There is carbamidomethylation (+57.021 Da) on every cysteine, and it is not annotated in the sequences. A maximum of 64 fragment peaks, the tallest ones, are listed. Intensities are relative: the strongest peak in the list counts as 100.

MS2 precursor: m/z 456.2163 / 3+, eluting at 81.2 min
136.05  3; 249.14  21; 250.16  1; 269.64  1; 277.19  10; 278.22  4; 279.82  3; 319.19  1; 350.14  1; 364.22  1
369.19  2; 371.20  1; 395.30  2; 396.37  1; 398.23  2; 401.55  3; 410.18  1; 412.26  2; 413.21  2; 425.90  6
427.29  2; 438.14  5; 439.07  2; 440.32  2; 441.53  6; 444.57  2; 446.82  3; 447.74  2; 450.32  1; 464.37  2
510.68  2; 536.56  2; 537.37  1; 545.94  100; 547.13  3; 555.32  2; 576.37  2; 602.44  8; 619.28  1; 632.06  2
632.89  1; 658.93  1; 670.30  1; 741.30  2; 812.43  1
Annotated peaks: 741.30 is y6, 464.37 is y7^2 +W, 545.94 is y8^2 +Y, 602.44 is y9^2 +L, 277.19 is b2 +YL, 249.14 is a2
Top candidate: YLYWADWGHR 0.99
Modifications: none
Intensity explained: 63%
Bond coverage: 4 of 9
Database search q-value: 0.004
Protein's organism: Homo sapiens
Termini: one end was not made by the enzyme
Order not shown by the fragments: A5-R10

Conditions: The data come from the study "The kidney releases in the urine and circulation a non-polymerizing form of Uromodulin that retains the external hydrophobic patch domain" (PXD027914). The sample was taken from Homo sapiens. The sample: method: Orbitrap Fusion Lumos, trypsin digest, CID. For digestion, trypsin was used. Dissociation method: CID. Fragment tolerance: 0.5 m/z.